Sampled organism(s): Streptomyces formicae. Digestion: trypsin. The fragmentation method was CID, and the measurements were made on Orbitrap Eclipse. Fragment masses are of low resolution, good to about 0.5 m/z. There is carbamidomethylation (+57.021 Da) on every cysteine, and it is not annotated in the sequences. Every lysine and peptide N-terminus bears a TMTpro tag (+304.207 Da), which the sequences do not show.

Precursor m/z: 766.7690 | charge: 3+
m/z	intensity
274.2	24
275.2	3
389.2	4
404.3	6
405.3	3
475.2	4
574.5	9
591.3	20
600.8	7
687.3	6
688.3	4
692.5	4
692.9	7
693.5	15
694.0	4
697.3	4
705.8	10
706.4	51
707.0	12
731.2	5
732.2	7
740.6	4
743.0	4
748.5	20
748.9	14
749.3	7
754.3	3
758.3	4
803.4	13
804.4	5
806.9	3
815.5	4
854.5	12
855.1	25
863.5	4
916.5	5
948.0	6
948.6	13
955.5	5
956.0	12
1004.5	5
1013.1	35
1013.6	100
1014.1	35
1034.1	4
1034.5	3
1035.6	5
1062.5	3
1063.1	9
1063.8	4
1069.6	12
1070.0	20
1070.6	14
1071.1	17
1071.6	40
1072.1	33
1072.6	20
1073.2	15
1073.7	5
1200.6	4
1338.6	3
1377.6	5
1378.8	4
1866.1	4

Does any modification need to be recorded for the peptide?
No, nothing to report.

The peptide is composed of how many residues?
Number of residues: 16.

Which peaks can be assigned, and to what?
y2 = 274.2, y3 = 389.2, b1 = 404.3, b3 = 574.5, y5 = 591.3, y6 = 706.4, b9^2 = 748.5, y7 = 803.4, y7 13C = 804.4, b6 = 815.5, y15^2 = 948.0, b13^2 = 956.0, b14^2 = 1013.1, b15^2 = 1063.1

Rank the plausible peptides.
VAVLGATFKPDSDDVR (0.99)